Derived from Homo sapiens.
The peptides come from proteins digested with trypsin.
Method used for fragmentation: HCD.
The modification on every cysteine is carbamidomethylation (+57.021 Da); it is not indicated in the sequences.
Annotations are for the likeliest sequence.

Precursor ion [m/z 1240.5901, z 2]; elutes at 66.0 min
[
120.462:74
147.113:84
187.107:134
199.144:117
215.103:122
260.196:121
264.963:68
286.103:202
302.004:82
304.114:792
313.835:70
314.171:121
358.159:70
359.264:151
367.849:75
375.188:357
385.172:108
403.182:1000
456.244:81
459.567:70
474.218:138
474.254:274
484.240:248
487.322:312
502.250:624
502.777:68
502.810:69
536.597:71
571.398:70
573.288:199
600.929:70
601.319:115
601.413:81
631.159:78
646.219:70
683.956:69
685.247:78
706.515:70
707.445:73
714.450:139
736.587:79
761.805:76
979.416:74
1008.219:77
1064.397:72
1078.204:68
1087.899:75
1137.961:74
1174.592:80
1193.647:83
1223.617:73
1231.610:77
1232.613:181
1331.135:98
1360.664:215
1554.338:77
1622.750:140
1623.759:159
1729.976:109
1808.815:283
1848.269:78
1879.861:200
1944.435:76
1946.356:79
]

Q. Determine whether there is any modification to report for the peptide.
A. Yes. The peptide carries the following: deamidation on Q12.

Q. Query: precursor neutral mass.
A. The value is 2479.166 Da, the product of (m/z − 1.00728) and 2.

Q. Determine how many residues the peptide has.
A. 23 residues.

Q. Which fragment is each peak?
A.
147.11  y1
187.11  internal DV-CO
199.14  internal VV
215.10  internal DV
260.20  y2
286.10  b3-H2O
304.11  b3
314.17  internal DVV
359.26  y3
375.19  a4
385.17  b4-H2O
403.18  b4
474.25  a5
484.24  b5-H2O
487.32  y4
502.25  b5
601.32  b6
714.45  y6
1174.59  y10
1231.61  y11
1360.66  y12
1622.75  y14
1623.76  y14 isotope
1808.82  y16
1879.86  y17

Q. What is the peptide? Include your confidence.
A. TSDVVVAGEFDQ(+0.98)GSDEENIQVLK (0.99)

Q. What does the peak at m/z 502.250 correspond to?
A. The peak at m/z 502.250 comes from b5, that is, the first 5 residues (TSDVV), charge 1+.

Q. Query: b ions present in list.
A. b3, b4, b5 and b6.

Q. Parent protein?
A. Chymotrypsinogen B2 (CTRB2, Q6GPI1), residues 80 to 102 (other genes whose proteins hold it: 1).

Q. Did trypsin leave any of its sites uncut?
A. Missed sites: 0.